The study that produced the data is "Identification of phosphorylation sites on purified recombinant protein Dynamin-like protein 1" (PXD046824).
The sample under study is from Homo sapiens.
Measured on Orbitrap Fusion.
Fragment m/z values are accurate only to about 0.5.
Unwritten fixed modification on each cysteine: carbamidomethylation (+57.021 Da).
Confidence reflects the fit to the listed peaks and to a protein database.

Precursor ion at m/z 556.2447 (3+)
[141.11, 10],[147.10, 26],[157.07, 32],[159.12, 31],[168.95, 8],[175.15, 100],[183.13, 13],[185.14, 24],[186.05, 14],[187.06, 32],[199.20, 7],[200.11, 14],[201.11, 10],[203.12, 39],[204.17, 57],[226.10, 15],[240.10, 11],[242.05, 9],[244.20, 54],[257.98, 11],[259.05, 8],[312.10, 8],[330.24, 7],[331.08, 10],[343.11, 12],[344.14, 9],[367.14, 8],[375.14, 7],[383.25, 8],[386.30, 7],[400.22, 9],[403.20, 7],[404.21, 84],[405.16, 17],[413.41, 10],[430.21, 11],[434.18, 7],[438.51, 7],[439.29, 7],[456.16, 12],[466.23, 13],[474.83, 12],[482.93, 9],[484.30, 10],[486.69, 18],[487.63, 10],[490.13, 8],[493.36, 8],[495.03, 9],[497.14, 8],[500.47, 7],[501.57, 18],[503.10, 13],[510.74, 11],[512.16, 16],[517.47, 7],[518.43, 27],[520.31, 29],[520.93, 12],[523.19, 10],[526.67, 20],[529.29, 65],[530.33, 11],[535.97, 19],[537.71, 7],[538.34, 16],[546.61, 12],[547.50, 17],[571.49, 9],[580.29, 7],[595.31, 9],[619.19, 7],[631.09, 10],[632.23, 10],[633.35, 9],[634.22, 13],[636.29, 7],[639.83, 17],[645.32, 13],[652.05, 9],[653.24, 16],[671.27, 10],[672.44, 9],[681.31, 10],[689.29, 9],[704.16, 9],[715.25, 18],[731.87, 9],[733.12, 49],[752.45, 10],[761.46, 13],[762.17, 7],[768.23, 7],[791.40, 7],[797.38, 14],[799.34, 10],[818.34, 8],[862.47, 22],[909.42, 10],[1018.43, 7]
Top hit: MAGESFILM(ox)GVS(ph)GSGK
Confidence: 90%
Not ruled out: MAGESFILM(ox)GVSGS(ph)GK (10%)
PTMs: oxidation on M9 and phosphorylation on S12 | Molecular formula: C67H112N17O26PS2 | Share of listed intensity explained: 24% | Bonds covered: 7 of 15 | Residues whose order the peaks leave open: G3-I7, G10-S14
Matched peaks under the best match:
ion	m/z
y1	147.10
y2	204.17
y7	671.27
y8	818.34
y9^2	466.23
y14^2	733.12
y15^2	768.23
b2	203.12
y4-18	330.24
y7-18	653.24
b2-18	185.14
a2	175.15
y12^2 or b13-98^2	639.83